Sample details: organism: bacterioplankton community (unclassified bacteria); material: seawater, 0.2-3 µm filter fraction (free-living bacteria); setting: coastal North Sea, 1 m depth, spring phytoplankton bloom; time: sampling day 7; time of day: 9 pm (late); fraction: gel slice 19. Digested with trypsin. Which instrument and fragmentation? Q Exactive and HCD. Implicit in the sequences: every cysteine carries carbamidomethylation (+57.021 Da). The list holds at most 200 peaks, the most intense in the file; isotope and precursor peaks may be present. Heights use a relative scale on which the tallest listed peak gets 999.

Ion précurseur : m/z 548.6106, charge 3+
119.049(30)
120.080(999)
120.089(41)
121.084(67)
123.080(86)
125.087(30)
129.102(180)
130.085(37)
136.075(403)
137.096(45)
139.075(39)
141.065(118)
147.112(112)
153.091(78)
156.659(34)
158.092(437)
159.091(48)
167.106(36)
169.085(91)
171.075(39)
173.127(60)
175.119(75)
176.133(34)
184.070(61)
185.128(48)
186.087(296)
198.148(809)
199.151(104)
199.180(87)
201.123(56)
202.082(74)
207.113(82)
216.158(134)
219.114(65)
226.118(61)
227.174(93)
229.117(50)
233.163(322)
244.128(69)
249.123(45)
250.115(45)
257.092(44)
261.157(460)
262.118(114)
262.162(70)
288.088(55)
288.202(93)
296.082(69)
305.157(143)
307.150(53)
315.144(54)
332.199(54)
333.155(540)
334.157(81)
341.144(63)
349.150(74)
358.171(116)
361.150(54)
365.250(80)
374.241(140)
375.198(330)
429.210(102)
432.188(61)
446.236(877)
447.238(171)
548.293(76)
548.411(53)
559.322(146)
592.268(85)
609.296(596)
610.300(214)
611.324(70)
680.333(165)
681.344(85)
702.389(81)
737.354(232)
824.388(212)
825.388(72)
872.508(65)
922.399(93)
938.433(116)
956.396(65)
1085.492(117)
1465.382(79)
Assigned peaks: F immonium at 120.08 | F immonium isotope at 121.08 | y1-H2O at 129.10 | y1-NH3 at 130.09 | Y immonium at 136.08 | y1 at 147.11 | a2 at 158.09 | int NS-H2O at 184.07 | b2 at 186.09 | int IL-CO at 199.18 | int NS at 202.08 | int AF at 219.11 | int IL at 227.17 | y2-NH3 at 244.13 | y2 at 261.16 | int FN at 262.12 | y2 isotope at 262.16 | y5(2+) at 305.16 | b3-H2O at 315.14 | int AFI at 332.20 | b3 at 333.16 | b3 isotope at 334.16 | int FNS at 349.15 | y3-NH3 at 358.17 | int FIL at 374.24 | y3 at 375.20 | b4-NH3 at 429.21 | b4 at 446.24 | b4 isotope at 447.24 | b5 at 559.32 | y5-NH3 at 592.27 | y5 at 609.30 | y5 isotope at 610.30 | y6 at 680.33 | y7 at 737.35 | y8 at 824.39 | y8 isotope at 825.39 | y9 at 938.43 | y10 at 1085.49
Proposed peptide: NAFILFNSGAYANNK
Confidence in the match: 0.99
Modifications: none
Elemental formula: C75H110N20O22
Intensity explained: 68%
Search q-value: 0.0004
Measured neutral mass: 1642.810 Da
Residues whose order the peaks leave open: N1-A2, Y11-A12